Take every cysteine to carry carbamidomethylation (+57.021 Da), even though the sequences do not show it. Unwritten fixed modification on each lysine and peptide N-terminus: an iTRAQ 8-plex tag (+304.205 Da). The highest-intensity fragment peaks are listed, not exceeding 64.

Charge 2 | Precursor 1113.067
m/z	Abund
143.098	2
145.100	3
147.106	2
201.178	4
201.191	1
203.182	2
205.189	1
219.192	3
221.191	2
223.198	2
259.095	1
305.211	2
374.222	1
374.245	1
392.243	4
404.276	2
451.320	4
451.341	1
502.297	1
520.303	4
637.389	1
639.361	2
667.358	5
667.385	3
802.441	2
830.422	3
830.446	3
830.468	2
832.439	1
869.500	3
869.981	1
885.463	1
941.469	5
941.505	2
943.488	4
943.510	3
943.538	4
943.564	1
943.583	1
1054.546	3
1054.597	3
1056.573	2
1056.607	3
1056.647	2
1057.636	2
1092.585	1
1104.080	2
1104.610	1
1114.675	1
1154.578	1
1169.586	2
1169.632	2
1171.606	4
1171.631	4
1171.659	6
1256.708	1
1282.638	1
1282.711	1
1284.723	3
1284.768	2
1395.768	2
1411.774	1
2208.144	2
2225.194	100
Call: SQFYLLDIGSCWK, tentative; SQFYLIDIGSCWK, tentative
Mass alone cannot separate the I and L versions.
Measured neutral mass: 2224.119 Da
Matched peaks for the leading candidate: 305.21: intact tag, 392.24: b1, 451.32: y1, 502.30: b2-18, 520.30: b2, 637.39: y2, 667.39: b3, 802.44: a4, 830.45: b4, 941.47: y5, 943.51: b5, 1054.55: y6, 1056.61: b6, 1104.08: p-18^2+, 1169.59: y7, 1171.63: b7, 1284.72: b8, 1395.77: y9, 2225.19: p

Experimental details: Sample origin: Arachis hypogaea. Recorded for this sample: run type: fraction series; material: shell; extract: high-pH reversed-phase peptide fraction; itraq channels: mixed treatment conditions. Protein digestion was performed with trypsin. The experiment used TripleTOF 5600 as its mass spectrometer.